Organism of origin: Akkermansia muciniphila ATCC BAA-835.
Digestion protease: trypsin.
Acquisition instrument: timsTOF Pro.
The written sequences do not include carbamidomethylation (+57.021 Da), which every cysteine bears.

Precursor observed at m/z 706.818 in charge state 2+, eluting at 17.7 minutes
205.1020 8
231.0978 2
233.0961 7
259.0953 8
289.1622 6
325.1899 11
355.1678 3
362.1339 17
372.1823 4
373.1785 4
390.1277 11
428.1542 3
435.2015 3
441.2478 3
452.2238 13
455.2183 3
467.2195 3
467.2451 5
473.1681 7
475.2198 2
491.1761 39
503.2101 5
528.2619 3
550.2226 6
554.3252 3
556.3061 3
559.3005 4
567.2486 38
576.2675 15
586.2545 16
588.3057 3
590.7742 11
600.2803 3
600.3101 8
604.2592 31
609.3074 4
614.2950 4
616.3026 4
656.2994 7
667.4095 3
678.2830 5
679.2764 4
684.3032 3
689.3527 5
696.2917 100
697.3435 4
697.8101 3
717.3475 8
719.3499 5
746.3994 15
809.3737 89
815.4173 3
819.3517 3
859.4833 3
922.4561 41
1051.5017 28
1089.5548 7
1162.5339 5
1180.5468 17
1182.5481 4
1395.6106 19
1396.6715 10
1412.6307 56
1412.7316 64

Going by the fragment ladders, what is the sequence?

For the precursor at m/z 706.818 in charge state 2+, the neutral mass is 1411.621 Da.

Start at 19.018 (water plus a proton) and follow the y series from the C-terminus:
y2 289.1622: +270.1444 = possibly N + R
y3 452.2238: +163.0616 = Y
y4 567.2486: +115.0248 = D
y5 696.2917: +129.0431 = E
y6 809.3737: +113.0820 = L/I
y7 922.4561: +113.0824 = L/I
y8 1051.5017: +129.0456 = E
y9 1180.5468: +129.0451 = E
MH+ - last y ion: 232.08 = possibly M + T

b ladder as read from the N-terminus, with a proton (1.007) as the base:
b2 233.0961: +232.0888 = possibly M + T
b3 362.1339: +129.0378 = E
b4 491.1761: +129.0422 = E
b5 604.2592: +113.0831 = L/I
b6 717.3475: +113.0883 = L/I

Sequence with mass gaps: <gap 232.0888>EELLEDY<gap 270.1444>. Leu and Ile weigh the same, so both are written L.

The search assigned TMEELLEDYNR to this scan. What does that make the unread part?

232.0888: TM, 232.088 by calculation
270.1444: NR, 270.144 by calculation
Peptide mass: 1411.629 Da (calculated).

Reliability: 99%
Interpreted peaks: 696.2917 [y5] | 809.3737 [y6] | 1412.6307 [p] | 922.4561 [y7] | 491.1761 [b4] | 567.2486 [y4] | 604.2592 [b5] | 1051.5017 [y8] | 362.1339 [b3] | 1180.5468 [y9] | 586.2545 [b5-H2O] | 576.2675 [a5] | 452.2238 [y3] | 590.7742 [y9²⁺] | 205.1020 [a2] | 717.3475 [b6] | 233.0961 [b2] | 656.2994 [y10²⁺] | 473.1681 [b4-H2O] | 550.2226 [y4-NH3] | 289.1622 [y2] | 678.2830 [y5-H2O] | 689.3527 [a6] | 1162.5339 [y9-H2O] | 679.2764 [y5-NH3] | 697.8101 [p-H2O²⁺] | 435.2015 [y3-NH3]
Probable co-eluting peptide: AAAINIIPTTTGAAK [z=2] - 554.3252 [b6] | 667.4095 [b7] | 746.3994 [y8] | 859.4833 [y9]